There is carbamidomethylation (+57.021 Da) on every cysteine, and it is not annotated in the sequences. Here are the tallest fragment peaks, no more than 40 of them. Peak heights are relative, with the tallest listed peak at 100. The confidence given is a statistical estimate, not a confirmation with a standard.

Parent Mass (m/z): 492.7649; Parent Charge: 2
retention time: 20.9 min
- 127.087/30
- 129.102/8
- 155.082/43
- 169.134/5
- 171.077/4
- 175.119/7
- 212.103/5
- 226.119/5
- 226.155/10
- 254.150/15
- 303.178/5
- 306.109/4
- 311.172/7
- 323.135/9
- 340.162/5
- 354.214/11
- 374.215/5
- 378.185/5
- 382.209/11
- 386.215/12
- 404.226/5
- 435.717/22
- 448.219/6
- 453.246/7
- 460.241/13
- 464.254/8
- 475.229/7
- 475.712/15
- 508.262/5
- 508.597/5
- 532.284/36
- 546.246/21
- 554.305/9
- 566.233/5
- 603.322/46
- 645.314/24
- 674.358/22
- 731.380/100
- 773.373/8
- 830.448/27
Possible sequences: {"GPVGAAGATGAR": "99%"}
Mods: none | Formula: C40H69N15O14 | Error: +0.4 ppm | Bond coverage: 9 of 11 | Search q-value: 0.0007 | Protein match: Collagen alpha-2(I) chain (COL1A2, P08123) | Residues: 331-342 | Organism: Homo sapiens | Observed mass: 983.515 Da | Peptide ends: one end was not made by the enzyme | Residues whose order the peaks leave open: G7-A8, G10-A11
Ion assignments: 175.119 y(1)+; 303.178 y(3)+; 404.226 y(4)+; 532.284 y(6)+; 603.322 y(7)+; 674.358 y(8)+; 731.380 y(9)+; 830.448 y(10)+; 464.254 y(11)++; 155.082 b(2)+; 254.150 b(3)+; 311.172 b(4)+; 382.209 b(5)+; 453.246 b(6)+; 386.215 y(4)-H2O+; 127.087 a(2)+; 226.155 a(3)+; 354.214 a(5)+

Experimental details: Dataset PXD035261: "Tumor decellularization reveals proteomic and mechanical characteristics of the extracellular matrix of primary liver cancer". The sample material stems from Homo sapiens. Protease used: trypsin. Peptides were fragmented with HCD and the spectra were recorded on Orbitrap Fusion Lumos.